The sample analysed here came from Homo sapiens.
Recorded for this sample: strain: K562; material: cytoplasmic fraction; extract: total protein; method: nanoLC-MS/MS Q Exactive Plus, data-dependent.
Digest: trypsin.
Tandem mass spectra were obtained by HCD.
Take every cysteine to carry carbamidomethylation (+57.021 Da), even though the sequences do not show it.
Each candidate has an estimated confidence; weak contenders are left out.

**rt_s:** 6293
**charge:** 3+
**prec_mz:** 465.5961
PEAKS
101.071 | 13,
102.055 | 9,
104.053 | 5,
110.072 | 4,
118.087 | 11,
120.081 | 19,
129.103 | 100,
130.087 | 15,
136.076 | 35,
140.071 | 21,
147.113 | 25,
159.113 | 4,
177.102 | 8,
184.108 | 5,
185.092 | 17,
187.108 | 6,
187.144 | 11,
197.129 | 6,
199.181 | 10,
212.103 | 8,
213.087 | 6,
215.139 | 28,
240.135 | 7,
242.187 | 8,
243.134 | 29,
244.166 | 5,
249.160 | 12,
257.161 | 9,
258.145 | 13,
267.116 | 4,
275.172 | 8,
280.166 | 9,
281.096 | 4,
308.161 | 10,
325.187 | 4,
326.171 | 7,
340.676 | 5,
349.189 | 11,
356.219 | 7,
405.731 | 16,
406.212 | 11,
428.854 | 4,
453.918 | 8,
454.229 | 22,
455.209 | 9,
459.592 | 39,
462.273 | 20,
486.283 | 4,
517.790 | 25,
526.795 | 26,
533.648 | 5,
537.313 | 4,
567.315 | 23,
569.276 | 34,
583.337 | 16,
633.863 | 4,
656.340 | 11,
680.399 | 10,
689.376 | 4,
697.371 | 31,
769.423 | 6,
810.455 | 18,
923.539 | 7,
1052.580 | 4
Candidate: QTLEILKYMQK
How sure: 0.99
Mods: none | Calculated mass: 1393.7639 Da | Error: +1.8 ppm | Intensity explained: 76% | Bond coverage: 10 of 10 | Protein match: Prefoldin subunit 3 (VBP1, P61758) | Observed mass: 1393.766 Da
Assigned peaks: 129.103 (y1-18) | 459.592 (p-18(3+)) | 136.076 (immonium Y) | 569.276 (y4) | 697.371 (y5) | 243.134 (LE internal) | 215.139 (TL internal) | 526.795 (y8(2+)) | 147.113 (y1) | 517.790 (y8-18(2+)) | 567.315 (b5-18) | 454.229 (b4-18) | 462.273 (y7(2+)) | 810.455 (y6) | 583.337 (y9(2+)) | 405.731 (y6(2+)) | 130.087 (y1-17) | 101.071 (a1) | 258.145 (y2-17) | 187.144 (TL-28 internal) | 349.189 (y5(2+)) | 406.212 (y3) | 680.399 (b6-18) | 102.055 (immonium E) | 257.161 (y2-18) | 212.103 (b2-18) | 275.172 (y2) | 242.187 (LK internal) | 326.171 (b3-17) | 356.219 (LEI internal) | 923.539 (y7) | 197.129 (TL-18 internal) | 213.087 (b2-17) | 340.676 (y5-17(2+)) | 104.053 (immonium M) | 325.187 (b3-18) | 486.283 (b8-18(2+)) | 1052.580 (y8) | 633.863 (y10(2+))